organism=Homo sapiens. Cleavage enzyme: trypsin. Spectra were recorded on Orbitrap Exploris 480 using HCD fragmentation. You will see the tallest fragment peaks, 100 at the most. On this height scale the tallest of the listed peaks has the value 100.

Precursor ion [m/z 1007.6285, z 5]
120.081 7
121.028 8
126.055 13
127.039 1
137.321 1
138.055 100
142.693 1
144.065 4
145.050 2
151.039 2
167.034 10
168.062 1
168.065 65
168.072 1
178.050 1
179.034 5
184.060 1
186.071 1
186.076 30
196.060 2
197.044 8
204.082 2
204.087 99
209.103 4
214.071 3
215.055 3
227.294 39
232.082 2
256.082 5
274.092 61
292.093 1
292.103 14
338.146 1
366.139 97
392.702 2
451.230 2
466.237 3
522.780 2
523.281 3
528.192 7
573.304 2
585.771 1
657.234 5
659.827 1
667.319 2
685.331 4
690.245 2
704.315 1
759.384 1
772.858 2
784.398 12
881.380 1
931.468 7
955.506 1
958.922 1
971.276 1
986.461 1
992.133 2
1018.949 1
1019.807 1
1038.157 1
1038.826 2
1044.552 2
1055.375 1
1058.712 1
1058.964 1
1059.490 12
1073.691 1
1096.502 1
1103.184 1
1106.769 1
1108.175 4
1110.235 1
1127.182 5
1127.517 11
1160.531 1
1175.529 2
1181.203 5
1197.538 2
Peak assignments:
- 704.315: y6
- 585.771: y10++
- 209.103: b2 +HA
- 338.146: b3 +E
- 451.230: b4 +L
- 685.331: b6 +SF
- 784.398: b7 +V
- 392.702: b7++
- 931.468: b8 +F
- 466.237: b8++
- 1044.552: b9 +L
- 522.780: b9++
- 573.304: b10++ +T
- 759.384: b14++
- 667.319: b6-H2O
- 138.055: HexNAc fragment oxonium
- 144.065: HexNAc fragment oxonium
- 168.065: HexNAc-2H2O oxonium
- 186.076: HexNAc-H2O oxonium
- 204.087: HexNAc oxonium
- 274.092: NeuAc-H2O oxonium
- 292.103: NeuAc oxonium
- 366.139: HexHexNAc oxonium
- 528.192: Hex2HexNAc oxonium
- 657.234: HexHexNAcNeuAc oxonium
- 1059.490: Y1+++
- 1108.175: Y1+Fuc+++
- 1127.182: Y2+++
- 1181.203: Y3+++
- 120.081: immonium F
- 523.281: b9++ 13C
- 1127.517: Y2+++ 13C
Sequences that fit:
* HAELSFVFLTDGVTGN[Glycan:HexNAc4Hex5Fuc1NeuAc1]DSLHESAHSM[Oxidation]R as its M+1 isotope [90%]
Mods: an N-glycan of composition HexNAc4Hex5Fuc1NeuAc1 on N16 and oxidation on M26 | Elemental formula: C206H322N42O101S | Calculated mass: 5032.1072 Da | Source protein: Collagen alpha-2(VI) chain (COL6A2, P12110) | Protein positions: 939-965 | Observed mass: 5033.106 Da (M+1 peak)